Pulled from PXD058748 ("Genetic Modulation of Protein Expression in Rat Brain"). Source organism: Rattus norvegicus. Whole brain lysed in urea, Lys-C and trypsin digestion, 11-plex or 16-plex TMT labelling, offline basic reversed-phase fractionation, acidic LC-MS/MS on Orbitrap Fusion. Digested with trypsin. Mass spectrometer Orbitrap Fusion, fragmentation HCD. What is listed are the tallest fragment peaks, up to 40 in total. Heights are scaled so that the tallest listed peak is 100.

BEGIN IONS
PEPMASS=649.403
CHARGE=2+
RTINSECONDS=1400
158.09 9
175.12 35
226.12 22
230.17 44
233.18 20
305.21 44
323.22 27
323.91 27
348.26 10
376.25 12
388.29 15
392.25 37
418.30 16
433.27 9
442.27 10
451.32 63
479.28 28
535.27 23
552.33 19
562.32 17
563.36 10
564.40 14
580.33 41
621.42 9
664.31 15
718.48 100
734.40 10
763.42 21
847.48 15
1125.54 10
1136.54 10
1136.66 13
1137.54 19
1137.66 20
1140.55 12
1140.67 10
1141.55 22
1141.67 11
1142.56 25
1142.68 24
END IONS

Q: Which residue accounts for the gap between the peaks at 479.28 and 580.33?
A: It works out to 101.05, which fits threonine (T) (residue mass 101.05).

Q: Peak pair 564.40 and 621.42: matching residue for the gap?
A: The residue mass of glycine (G) is 57.02, which matches the gap of 57.02.

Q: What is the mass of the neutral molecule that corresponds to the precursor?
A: With 1.00728 as the proton mass, (m/z − 1.00728) × 2 = 1296.791 Da.

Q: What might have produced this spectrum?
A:
1) [+304.2071]-SSTPGLK[+304.2071] (confident)

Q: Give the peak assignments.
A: 718.48 -> y4, 451.32 -> y1, 305.21 -> tag ion, 580.33 -> b3, 392.25 -> b1, 479.28 -> b2, 552.33 -> a3, 562.32 -> b3-H2O, 847.48 -> b6, 564.40 -> y2, 734.40 -> b5, 621.42 -> y3

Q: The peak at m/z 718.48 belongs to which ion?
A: The peak at m/z 718.48 is assigned to y4, which represents the last 4 residues (PGLK), charge 1+.